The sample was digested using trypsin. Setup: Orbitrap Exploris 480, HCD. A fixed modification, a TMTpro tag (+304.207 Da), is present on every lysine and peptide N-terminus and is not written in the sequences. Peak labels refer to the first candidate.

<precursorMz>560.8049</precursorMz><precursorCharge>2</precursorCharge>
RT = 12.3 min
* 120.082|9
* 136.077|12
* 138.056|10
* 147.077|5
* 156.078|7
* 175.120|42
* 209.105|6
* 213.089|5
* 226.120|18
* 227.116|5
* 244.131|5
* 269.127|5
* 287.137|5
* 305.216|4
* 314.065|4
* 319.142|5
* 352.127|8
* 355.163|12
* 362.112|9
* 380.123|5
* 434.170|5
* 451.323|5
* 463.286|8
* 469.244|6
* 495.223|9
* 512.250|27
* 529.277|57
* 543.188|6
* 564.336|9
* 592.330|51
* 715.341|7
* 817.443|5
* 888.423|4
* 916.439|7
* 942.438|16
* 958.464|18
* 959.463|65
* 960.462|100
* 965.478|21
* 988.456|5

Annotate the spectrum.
{"y1 +R": 175.120, "y4 +PQE": 529.277, "y6 +GE": 715.341, "b2 +TG": 463.286, "b3 +E": 592.330, "b5 +PQ": 817.443, "y2-NH3": 287.137, "y4-NH3": 512.250, "a3": 564.336, "int. EPQ": 355.163, "tag ion": 305.216}

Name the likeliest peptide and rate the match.
1) TGEPQER, probable

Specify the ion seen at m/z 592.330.
Ion b3 is the peak at m/z 592.330: the first 3 residues (TGE), charge 1+.

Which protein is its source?
Protein ELFN1 (Elfn1, Q8C8T7), residues 530 to 536.

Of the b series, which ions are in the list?
b2, b3 and b5.

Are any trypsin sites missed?
No missed cleavages.